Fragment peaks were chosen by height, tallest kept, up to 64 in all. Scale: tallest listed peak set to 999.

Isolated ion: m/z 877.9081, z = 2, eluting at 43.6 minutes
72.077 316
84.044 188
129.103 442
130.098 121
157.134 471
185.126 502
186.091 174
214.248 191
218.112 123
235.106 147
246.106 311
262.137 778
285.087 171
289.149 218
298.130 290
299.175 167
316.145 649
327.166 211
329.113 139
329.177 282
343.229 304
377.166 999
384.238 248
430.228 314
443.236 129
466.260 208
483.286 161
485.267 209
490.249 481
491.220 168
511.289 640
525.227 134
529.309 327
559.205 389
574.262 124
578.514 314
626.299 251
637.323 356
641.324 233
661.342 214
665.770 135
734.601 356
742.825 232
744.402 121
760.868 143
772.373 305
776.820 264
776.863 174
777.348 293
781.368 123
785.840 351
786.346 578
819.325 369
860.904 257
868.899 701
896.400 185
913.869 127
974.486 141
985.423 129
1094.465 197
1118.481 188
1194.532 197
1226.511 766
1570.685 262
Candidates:
* LASGTVDQSDGSFLDDK, 0.99
Monoisotopic mass: 1753.8006 Da | Mass error: +0.6 ppm | Explained intensity: 53% | Backbone bonds with an ion: 11 of 16 | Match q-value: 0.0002 | Precursor neutral mass: 1753.802 Da | Order not fixed by the main ion series: L1-A2, S3-G4, D7-Q8, G11-S12, D16-K17
Identified fragments:
Q-NH3 immonium 84.04
y1-H2O 129.10
a2 157.13
b2 185.13
int SF 235.11
int SGT 246.11
y2 262.14
b4 329.18
y3 377.17
b5 430.23
y4 490.25
b6-H2O 511.29
y5 637.32
b8 772.37
y15-NH3++ 777.35
y7 781.37
y15++ 785.84
y15++ isotope 786.35
parent-H2O++ 868.90
y8 896.40
y10-NH3 1094.47
b12 1118.48
y11 1226.51
y15 1570.69

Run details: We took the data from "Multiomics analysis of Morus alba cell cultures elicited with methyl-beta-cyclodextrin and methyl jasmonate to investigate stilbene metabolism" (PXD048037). Source organism: Morus alba. The sample: material: suspension culture cells; extract: total protein, phenol extraction, tryptic digest. The digesting enzyme was trypsin. Instrument = 6550 iFunnel Q-TOF LC/MS; fragmentation = CID.